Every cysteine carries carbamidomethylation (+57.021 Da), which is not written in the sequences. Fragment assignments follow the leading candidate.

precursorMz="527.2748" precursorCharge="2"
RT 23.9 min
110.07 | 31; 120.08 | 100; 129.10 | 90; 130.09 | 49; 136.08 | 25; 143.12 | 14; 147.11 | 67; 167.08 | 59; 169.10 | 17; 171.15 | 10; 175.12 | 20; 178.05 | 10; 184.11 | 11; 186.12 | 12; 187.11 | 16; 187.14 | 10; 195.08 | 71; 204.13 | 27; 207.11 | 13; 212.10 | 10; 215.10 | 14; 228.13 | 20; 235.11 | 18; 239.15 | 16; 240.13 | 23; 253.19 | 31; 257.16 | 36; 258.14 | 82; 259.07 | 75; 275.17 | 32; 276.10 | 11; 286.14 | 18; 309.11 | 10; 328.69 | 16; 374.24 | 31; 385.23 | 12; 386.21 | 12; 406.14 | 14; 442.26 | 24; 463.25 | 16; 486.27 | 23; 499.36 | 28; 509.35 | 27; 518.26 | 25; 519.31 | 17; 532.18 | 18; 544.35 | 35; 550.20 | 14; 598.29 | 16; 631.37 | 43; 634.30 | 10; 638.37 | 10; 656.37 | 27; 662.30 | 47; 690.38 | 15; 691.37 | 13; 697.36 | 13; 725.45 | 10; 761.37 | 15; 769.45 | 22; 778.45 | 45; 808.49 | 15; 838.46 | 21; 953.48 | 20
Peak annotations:
y1 +K 147.11
y2 +Q 275.17
y3 +V 374.24
y5 +GL 544.35
y6 +S 631.37
y7 +F 778.45
y8^2 +M[Oxidation] 463.25
b2 +QM[Oxidation] 276.10
y1-18 129.10
y1-17 130.09
y2-18 257.16
y2-17 258.14
b2-64 212.10
b2-17 259.07
b3-17 406.14
b5-17 550.20
b6-18 662.30
b7-18 761.37
parent-18^2 518.26
FS-28 internal 207.11
VQ internal 228.13
FS internal 235.11
imm F 120.08
Ranking:
1) QM[Oxidation]FSGLVQK - 99%
PTMs: oxidation on M2
Elemental formula: C46H76N12O14S
Intensity explained: 52%
Bond coverage: 7 of 8
Neutral mass: 1052.535 Da

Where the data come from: Protease used: trypsin. Instrument and fragmentation method: Q Exactive, HCD.